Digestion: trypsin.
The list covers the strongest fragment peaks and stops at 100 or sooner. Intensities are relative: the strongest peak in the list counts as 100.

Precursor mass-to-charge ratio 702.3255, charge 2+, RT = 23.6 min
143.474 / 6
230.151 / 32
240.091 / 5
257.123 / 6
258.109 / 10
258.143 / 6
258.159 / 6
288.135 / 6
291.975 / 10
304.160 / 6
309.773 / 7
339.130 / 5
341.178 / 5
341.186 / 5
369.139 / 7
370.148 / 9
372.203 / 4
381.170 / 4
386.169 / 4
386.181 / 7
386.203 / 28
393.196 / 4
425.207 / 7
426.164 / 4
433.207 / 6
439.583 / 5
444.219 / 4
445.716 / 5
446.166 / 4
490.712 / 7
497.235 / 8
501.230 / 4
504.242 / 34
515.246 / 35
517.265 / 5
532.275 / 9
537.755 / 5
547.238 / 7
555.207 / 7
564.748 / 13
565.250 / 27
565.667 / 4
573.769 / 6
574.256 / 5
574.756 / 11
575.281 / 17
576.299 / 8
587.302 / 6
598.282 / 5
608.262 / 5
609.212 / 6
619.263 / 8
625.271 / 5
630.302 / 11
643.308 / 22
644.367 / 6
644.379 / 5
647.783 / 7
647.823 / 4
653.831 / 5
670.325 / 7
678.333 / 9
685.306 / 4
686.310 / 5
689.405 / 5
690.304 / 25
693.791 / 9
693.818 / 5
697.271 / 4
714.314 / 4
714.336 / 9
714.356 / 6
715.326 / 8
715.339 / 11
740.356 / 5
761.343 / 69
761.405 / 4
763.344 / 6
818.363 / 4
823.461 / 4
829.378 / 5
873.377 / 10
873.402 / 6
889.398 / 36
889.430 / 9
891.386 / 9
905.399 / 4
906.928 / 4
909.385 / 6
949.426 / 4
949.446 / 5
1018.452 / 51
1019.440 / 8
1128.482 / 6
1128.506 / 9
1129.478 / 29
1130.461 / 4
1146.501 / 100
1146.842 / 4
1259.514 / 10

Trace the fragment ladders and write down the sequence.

Precursor m/z 702.3255 at 2+ works out to 1402.636 Da neutral mass.

Starting from water plus a proton (19.018), the y series reads from the C-terminus:
y2 304.160: +285.142 = possibly E + R, or V + W
y3 433.207: +129.047 = E
y4 504.242: +71.035 = A
y5 575.281: +71.039 = A
y6 690.304: +115.023 = D
y7 761.343: +71.039 = A
y8 889.398: +128.055 = Q
y9 1018.452: +129.054 = E
y10 1146.501: +128.049 = Q
From the last y ion up to MH+: 257.14 = possibly E + K, or R + T

The b series is read from the N-terminus and starts from a proton (1.007):
b2 258.143: +257.136 = possibly A + W, or E + K, or R + T
b3 386.203: +128.060 = Q
b4 515.246: +129.043 = E
b5 643.308: +128.062 = Q
b6 714.336: +71.028 = A
b7 829.378: +115.042 = D

Together the steps give [gap 257.136]QEQADAAE[gap 285.142], with each open stretch written as its mass.

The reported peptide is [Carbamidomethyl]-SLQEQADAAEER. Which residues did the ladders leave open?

257.136 Da is [Carbamidomethyl]-SL, whose residues add up to 257.138.
285.142 Da is ER, whose residues add up to 285.144.
The whole peptide comes to 1402.632 Da, against 1402.636 measured.

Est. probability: 85%
Fragment annotation: 230.151 -> a2 | 258.109 -> internal-QE | 258.143 -> b2 | 304.160 -> y2 | 381.170 -> y7++ | 386.169 -> internal-QEQ | 386.203 -> b3 | 433.207 -> y3 | 497.235 -> b4-H2O | 504.242 -> y4 | 515.246 -> b4 | 564.748 -> y10-H2O++ | 565.250 -> y10-NH3++ | 575.281 -> y5 | 630.302 -> y11++ | 643.308 -> b5 | 690.304 -> y6 | 693.818 -> p-NH3++ | 714.336 -> b6 | 761.343 -> y7 | 829.378 -> b7 | 889.398 -> y8 | 1018.452 -> y9 | 1128.482 -> y10-H2O | 1129.478 -> y10-NH3 | 1146.501 -> y10